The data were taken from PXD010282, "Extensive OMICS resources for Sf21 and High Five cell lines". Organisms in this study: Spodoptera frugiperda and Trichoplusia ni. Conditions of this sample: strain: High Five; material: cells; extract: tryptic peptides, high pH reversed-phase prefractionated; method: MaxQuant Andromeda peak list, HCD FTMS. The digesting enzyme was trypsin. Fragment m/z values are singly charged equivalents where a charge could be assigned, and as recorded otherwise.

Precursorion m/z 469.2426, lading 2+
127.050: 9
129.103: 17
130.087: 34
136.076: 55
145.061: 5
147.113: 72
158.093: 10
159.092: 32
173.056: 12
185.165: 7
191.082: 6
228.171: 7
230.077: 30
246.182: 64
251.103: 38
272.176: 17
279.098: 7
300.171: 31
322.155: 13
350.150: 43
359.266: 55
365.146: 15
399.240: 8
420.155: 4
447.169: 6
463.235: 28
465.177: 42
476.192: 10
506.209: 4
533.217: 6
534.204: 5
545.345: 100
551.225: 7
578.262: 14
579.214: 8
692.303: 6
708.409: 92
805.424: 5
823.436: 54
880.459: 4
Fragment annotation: 129.103 (y1-18), 130.087 (y1-17), 136.076 (Y immonium), 145.061 (GD-28 internal), 147.113 (y1), 159.092 (W immonium), 173.056 (GD internal), 228.171 (y2-18), 230.077 (b3), 246.182 (y2), 251.103 (DY-28 internal), 272.176 (WL-28 internal), 279.098 (DY internal), 300.171 (WL internal), 322.155 (YW-28 internal), 350.150 (YW internal), 359.266 (y3), 399.240 (WLV internal), 463.235 (YWL internal), 465.177 (DYW internal), 545.345 (y4), 578.262 (DYWL internal), 692.303 (b6), 708.409 (y5), 805.424 (y6-18), 823.436 (y6), 880.459 (y7)
Candidates:
  GGDYWLVK | firm, 99%
PTMs: none; Theoretical neutral mass: 936.4705 Da; Share of listed intensity explained: 90%; Backbone bonds with an ion: 7 of 7; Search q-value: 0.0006; Residues whose order the peaks leave open: none